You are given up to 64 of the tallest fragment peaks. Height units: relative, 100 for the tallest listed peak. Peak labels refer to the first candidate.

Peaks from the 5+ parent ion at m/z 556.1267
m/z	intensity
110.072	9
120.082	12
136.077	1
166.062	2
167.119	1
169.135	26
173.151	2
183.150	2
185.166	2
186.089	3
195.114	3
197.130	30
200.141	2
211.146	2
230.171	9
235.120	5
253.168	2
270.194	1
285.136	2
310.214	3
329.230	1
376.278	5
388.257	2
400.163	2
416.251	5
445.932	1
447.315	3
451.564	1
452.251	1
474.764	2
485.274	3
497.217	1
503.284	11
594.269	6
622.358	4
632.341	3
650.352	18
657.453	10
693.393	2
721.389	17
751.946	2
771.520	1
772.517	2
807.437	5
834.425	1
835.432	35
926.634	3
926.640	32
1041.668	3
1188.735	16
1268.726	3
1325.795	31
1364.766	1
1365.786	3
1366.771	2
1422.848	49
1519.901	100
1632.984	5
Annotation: 110.072: imm H, 120.082: imm F, 167.119: internal-PP-CO, 169.135: internal-PV-CO, 183.150: internal-LP-CO, 186.089: internal-AN, 195.114: internal-PP, 197.130: internal-PV, 211.146: internal-LP, 230.171: intact tag, 235.120: internal-PH, 270.194: internal-LR, 285.136: internal-HF, 310.214: internal-LPV, 329.230: y4^2, 376.278: y1, 388.257: a1, 400.163: internal-HFD, 416.251: b1, 447.315: y2, 485.274: b2-H2O, 497.217: internal-PHFD, 503.284: b2, 594.269: internal-PPHFD, 622.358: a3, 632.341: b3-H2O, 650.352: b3, 657.453: y4, 693.393: a4, 721.389: b4, 751.946: y11-NH3^2, 807.437: a5, 835.432: b5, 926.634: y6, 1041.668: y7, 1188.735: y8, 1325.795: y9, 1422.848: y10, 1519.901: y11, 1632.984: y12
Rank 1: [TMT6plex]-WSFANLPVIPPHFDLRPIAK[TMT6plex], probability 0.99
Modified residues: a TMT 6/10/11-plex tag on the N-terminus and a TMT 6/10/11-plex tag on K20
Calculated mass: 2775.5994 Da
Intensity explained: 88%
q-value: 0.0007
Taxon: Cupriavidus necator
Observed mass: 2775.597 Da
Order taken from the database: L6-V8, L15-R16, P17-I18

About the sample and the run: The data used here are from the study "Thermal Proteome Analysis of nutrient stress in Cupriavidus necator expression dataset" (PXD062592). The sample derives from Cupriavidus necator H16. The sample: strain: H16; material: cells. Peptides were produced with trypsin as the protease. The measurements were made on Q Exactive. These are deconvoluted peaks, so an ion of higher charge, the precursor included, can appear at its 1+ m/z.